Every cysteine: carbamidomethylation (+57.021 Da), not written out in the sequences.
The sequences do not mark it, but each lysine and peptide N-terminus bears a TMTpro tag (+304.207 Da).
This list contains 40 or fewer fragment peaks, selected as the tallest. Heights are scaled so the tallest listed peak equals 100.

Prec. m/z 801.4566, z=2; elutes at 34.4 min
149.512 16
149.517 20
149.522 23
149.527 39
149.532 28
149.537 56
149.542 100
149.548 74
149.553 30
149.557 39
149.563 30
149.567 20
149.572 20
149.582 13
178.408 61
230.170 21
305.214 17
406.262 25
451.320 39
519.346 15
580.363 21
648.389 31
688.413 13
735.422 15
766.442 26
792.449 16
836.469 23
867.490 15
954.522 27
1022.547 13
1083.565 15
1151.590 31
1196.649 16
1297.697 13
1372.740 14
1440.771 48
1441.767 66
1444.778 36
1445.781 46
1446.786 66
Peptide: TLESTWEK (almost certain, 99%)
Mods: only the fixed ones
Chemical formula: C60[13C]14H118N12[15N]4O22
Error: +1.8 ppm
Explained intensity: 28%
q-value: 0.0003
Protein match: Transcription elongation regulator 1 (TCERG1, O14776)
Species: Homo sapiens
Neutral mass: 1600.899 Da
Ion assignments: whole tag = 305.214, b1 = 406.262, y1 = 451.320, b2 = 519.346, y2 = 580.363, b3 = 648.389, b4 = 735.422, y3 = 766.442, precursor-18^2 = 792.449, b5 = 836.469, y4 = 867.490, y5 = 954.522, b6 = 1022.547, y6 = 1083.565, b7 = 1151.590, y7 = 1196.649

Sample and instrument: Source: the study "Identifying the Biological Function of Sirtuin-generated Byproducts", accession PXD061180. Organism(s): Homo sapiens. Sample conditions: strain: HCT116; material: cell lysate; extract: soluble fraction after 48-58 °C heat gradient; multiplexed treatments: water control, O-acetyl-ADP-ribose, ADP-ribose, nicotinamide, NAD, AMP (1 mM each). Peptides were generated by digestion with trypsin. The peptide ions were fragmented by HCD; the mass spectrometer was Orbitrap Fusion Lumos.